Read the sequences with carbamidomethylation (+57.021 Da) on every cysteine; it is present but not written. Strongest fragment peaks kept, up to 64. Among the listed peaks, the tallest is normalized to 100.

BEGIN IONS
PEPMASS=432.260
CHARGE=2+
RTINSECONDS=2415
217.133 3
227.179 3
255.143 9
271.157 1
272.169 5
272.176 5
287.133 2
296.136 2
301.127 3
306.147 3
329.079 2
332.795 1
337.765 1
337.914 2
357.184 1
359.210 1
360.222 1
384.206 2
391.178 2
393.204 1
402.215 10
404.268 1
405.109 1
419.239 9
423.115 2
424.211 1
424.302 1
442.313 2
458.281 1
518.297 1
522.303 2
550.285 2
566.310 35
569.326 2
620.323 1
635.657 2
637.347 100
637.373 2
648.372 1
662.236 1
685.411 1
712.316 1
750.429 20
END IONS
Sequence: LLAFFPR
Confidence in the match: confident
Other contenders: none
Modifications: none
Explained intensity: 76%
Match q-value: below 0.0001
Source protein: Pycsar effector protein domain-containing protein (CCNA_02787, A0A0H3CBI7)
Residues: 17-23
Species: Caulobacter vibrioides
Observed mass: 862.505 Da
Interpreted peaks:
- y2, 272.169
- y3, 419.239
- y4, 566.310
- y5, 637.347
- y6, 750.429
- b2, 227.179
- y2-NH3, 255.143
- y3-NH3, 402.215
- y5-NH3, 620.323

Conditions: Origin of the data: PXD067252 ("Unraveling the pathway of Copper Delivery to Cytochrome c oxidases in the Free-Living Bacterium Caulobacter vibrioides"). The sample is from Caulobacter vibrioides NA1000. Proteolysis: trypsin. Tandem mass spectra were obtained on timsTOF Pro.